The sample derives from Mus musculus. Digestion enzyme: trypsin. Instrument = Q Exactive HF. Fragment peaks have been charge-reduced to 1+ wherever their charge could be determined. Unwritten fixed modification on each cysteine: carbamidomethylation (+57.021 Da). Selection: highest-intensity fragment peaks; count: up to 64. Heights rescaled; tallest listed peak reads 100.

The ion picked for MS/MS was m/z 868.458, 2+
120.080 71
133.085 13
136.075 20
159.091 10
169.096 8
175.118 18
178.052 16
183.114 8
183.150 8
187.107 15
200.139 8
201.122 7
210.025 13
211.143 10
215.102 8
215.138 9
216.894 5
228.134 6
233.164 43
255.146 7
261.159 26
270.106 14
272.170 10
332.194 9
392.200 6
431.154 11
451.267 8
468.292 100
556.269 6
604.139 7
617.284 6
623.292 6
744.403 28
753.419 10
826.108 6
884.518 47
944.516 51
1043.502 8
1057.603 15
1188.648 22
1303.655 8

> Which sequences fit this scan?
FLATDMISIFEPPVR
Posterior probability: 98%

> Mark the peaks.
y(1) 175.118; y(4) 468.292; y(6) 744.403; y(8) 944.516; y(9) 1057.603; y(10) 1188.648; y(11) 1303.655; b(2) 261.159; b(3) 332.194; y(4)-NH3 451.267; a(2) 233.164; internal IS-H2O 183.114; internal IS 201.122; F immonium 120.080

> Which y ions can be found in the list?
y1, y4, y6, y8, y9, y10 and y11.